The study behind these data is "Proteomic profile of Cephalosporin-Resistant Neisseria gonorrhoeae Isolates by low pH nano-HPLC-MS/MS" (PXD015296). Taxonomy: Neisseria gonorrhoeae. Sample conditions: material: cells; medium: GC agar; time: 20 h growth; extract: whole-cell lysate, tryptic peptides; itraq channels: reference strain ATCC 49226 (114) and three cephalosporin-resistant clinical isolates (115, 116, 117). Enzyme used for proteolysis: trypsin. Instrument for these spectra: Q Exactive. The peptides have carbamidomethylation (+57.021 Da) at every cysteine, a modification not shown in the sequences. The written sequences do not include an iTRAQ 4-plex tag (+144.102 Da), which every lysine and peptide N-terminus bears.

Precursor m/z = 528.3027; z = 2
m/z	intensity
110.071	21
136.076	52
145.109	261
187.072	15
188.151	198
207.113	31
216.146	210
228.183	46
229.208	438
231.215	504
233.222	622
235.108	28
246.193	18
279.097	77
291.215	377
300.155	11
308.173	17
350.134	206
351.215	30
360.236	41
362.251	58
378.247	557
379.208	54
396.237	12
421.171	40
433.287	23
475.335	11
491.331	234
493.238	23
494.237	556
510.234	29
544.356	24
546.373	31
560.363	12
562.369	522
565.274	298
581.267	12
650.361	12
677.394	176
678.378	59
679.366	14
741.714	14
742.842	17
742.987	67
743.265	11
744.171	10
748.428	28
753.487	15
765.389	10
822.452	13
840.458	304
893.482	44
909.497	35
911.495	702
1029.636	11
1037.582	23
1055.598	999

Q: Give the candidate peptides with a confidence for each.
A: AYDALSK
Posterior probability: 99%

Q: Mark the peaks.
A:
| m/z | ion |
|---|---|
| 1055.598 | parent |
| 378.247 | y2 |
| 494.237 | b3 |
| 562.369 | y4 |
| 291.215 | y1 |
| 840.458 | y6 |
| 565.274 | b4 |
| 145.109 | cleaved tag |
| 491.331 | y3 |
| 216.146 | b1 |
| 350.134 | int YDA |
| 188.151 | a1 |
| 677.394 | y5 |
| 279.097 | int YD |
| 379.208 | b2 |
| 136.076 | Imm-Y |
| 360.236 | y2-H2O |
| 351.215 | a2 |
| 544.356 | y4-H2O |
| 187.072 | int DA |
| 822.452 | y6-H2O |
| 300.155 | int DAL |
| 765.389 | b6 |

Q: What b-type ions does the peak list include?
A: b1, b2, b3, b4 and b6.

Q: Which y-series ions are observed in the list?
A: y1, y2, y3, y4, y5 and y6.

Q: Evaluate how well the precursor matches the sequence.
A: The m/z calculates to 528.3024, so the error is +0.6 ppm.